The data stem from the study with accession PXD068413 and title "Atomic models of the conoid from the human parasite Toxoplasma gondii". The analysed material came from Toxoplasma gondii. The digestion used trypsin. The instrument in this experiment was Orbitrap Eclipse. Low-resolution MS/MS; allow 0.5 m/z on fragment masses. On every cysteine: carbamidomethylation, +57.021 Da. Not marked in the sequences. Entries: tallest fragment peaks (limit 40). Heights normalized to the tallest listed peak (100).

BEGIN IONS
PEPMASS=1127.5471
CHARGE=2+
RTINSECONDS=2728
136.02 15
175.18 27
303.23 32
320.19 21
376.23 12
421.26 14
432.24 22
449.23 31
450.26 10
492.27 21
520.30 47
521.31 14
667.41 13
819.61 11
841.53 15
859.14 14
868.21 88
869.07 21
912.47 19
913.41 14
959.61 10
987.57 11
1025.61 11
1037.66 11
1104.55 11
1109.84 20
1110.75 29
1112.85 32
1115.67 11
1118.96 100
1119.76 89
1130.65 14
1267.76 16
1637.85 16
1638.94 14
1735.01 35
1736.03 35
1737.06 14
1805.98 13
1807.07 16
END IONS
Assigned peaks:
mz,ion
175.18,y1
303.23,b2-17
320.19,b2
376.23,y4
421.26,a3
432.24,b3-17
449.23,b3
450.26,b3 iso1
492.27,a4
520.30,b4
521.31,b4 iso1
667.41,y6
819.61,y16^2+
841.53,y8
859.14,y17-18^2+
868.21,y17^2+
912.47,y9
913.41,y9 iso1
987.57,b9
1025.61,y10
1115.67,b10
1118.96,precursor-18^2+
1267.76,y12
1637.85,y16
1638.94,y16 iso1
1735.01,y17
1736.03,y17 iso1
1805.98,y18
1807.07,y18 iso1
Best match: YREAPPSSVQNLASSYQSGGR [99%]
Modifications: none
Chemical formula: C95H148N30O34
Matched intensity: 72%
Protein: Lectin family protein (TGME49_258950, S8F149)
Protein's organism: Toxoplasma gondii
Residues whose order the peaks leave open: Y1-R2, P6-V9, Y16-Q17, S18-G20